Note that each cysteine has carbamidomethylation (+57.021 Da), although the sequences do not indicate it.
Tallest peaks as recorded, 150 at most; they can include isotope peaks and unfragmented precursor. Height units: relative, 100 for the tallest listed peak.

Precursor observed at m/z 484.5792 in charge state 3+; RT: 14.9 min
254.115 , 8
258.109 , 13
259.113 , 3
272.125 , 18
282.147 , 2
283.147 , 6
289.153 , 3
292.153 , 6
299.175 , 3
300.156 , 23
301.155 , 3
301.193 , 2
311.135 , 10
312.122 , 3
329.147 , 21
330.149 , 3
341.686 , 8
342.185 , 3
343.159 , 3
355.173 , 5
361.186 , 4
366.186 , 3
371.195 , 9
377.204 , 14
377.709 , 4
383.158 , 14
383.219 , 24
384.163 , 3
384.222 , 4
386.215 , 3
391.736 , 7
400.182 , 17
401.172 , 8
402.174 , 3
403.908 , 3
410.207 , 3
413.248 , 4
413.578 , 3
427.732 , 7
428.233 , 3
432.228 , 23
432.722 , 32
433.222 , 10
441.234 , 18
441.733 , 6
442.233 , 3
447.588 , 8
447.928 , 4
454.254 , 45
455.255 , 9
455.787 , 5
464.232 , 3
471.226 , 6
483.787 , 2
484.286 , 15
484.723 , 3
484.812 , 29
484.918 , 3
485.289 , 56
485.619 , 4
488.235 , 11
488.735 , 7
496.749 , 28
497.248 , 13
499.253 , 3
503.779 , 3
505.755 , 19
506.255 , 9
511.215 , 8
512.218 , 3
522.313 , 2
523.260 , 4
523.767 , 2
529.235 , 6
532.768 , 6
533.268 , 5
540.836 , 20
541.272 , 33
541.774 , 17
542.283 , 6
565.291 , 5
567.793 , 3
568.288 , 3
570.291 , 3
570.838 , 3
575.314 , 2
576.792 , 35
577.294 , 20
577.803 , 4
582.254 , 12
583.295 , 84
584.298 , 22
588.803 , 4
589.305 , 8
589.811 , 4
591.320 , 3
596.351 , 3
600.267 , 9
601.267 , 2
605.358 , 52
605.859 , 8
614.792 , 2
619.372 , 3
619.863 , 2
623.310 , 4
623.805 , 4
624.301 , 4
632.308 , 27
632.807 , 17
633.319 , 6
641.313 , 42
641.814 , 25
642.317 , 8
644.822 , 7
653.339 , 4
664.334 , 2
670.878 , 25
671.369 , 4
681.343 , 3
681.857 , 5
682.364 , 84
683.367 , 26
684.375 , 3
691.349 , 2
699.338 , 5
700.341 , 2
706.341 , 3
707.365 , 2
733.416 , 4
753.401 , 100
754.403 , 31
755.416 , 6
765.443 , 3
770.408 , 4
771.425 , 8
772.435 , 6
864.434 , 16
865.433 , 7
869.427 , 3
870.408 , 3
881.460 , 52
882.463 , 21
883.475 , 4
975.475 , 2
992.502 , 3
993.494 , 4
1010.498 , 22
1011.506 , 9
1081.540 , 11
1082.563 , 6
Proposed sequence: AVEAAEQAVEAHAR, probability 99%
Modified residues: none
Molecular formula: C60H98N20O22
Monoisotopic mass: 1450.7165 Da
Cleavages seen: 10 of 13
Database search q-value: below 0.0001
Organism: Myxococcus xanthus
Order taken from the database: A1-V2, H12-R14
Peak identities: internal EAA-18 = 254.115; internal EQ = 258.109; internal EQ iso1 = 259.113; internal EAA = 272.125; b3-18 = 282.147; y5-18(2+) = 283.147; y5(2+) = 292.153; b3 = 300.156; internal AEQ-18 = 311.135; internal AEQ = 329.147; internal AEQ iso1 = 330.149; y6(2+) = 341.686; y6(2+) iso1 = 342.185; y3-17 = 366.186; b4 = 371.195; y7(2+) = 377.204; y7(2+) iso1 = 377.709; y3 = 383.219; y3 iso1 = 384.222; internal AAEQ = 400.182; y8-18(2+) = 432.228; y8-17(2+) = 432.722; y8-17(2+) iso1 = 433.222; y8(2+) = 441.234; y8(2+) iso1 = 441.733; y8(2+) iso2 = 442.233; y4 = 454.254; y4 iso1 = 455.255; y9-18(2+) = 496.749; y9-18(2+) iso1 = 497.248; y9(2+) = 505.755; y9(2+) iso1 = 506.255; y10(2+) = 541.272; y10(2+) iso1 = 541.774; y5-18 = 565.291; y11(2+) = 576.792; y11(2+) iso1 = 577.294; y5 = 583.295; y5 iso1 = 584.298; y12-18(2+) = 632.308; y12-18(2+) iso1 = 632.807; y12(2+) = 641.313; y12(2+) iso1 = 641.814; y12(2+) iso2 = 642.317; y6 = 682.364; y6 iso1 = 683.367; y6 iso2 = 684.375; b7 = 699.338; b7 iso1 = 700.341; y7 = 753.401; y7 iso1 = 754.403; y8-17 = 864.434; y8-17 iso1 = 865.433; y8 = 881.460; y8 iso1 = 882.463; y9 = 1010.498; y9 iso1 = 1011.506; y10 = 1081.540

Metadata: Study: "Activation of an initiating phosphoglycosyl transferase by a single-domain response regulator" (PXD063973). The sample material stems from Myxococcus xanthus DK 1622. Sample conditions: strain: DK1622 background; material: cells. Digestion of the proteins employed trypsin. Mass spectrometer: Orbitrap Exploris 480. Fragmentation method: HCD.